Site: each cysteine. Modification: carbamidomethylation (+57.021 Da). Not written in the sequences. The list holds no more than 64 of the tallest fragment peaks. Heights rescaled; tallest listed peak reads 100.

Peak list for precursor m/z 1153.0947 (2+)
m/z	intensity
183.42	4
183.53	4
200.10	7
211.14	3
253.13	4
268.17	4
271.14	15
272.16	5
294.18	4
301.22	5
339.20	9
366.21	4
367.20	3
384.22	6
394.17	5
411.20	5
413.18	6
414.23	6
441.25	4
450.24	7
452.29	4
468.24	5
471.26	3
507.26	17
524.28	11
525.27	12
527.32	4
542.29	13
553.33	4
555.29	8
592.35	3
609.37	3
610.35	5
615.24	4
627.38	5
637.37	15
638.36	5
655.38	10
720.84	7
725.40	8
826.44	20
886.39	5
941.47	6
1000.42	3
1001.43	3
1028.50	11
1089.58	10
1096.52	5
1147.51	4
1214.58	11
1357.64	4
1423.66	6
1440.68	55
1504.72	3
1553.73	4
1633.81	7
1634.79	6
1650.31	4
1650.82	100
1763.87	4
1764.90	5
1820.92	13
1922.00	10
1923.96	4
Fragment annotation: y14 1650.82, y12 1440.68, y7 826.44, b3 271.14, b7-H2O 637.37, y16 1820.92, b6 542.29, y9 1028.50, b6-H2O 524.28, y10 1214.58, b7 655.38, y4 555.29, y6 725.40, y12^2 720.84, b2 200.10, y8 941.47, y12-NH3 1423.66, b4 384.22, internal PEW 413.18, internal LTG 272.16, a7 627.38, b5-NH3 468.24, y3 441.25, internal GLP 268.17, y2 294.18, b4-H2O 366.21, b3-H2O 253.13, internal PEWSD 615.24, internal LP 211.14, b4-NH3 367.20
Suggested sequence: QAALTGLPLPEWSDTGINFFK (0.99)
Molecular formula: C108H161N25O31; Calculated monoisotopic mass: 2304.1790 Da; Error: -1.8 ppm; Bonds covered: 15 of 20; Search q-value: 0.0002; Source protein: Uncharacterized protein (PBR_1756, D8DYD5); Location: 398-418; Protein's organism: Segatella baroniae; Residues whose order the peaks leave open: Q1-A2, P8-L9, P10-E11, G16-I17, F20-K21

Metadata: The analysed material came from Segatella baroniae B14. The peptides result from digestion with trypsin. The measurements used Q Exactive HF as the mass spectrometer and HCD for fragmentation.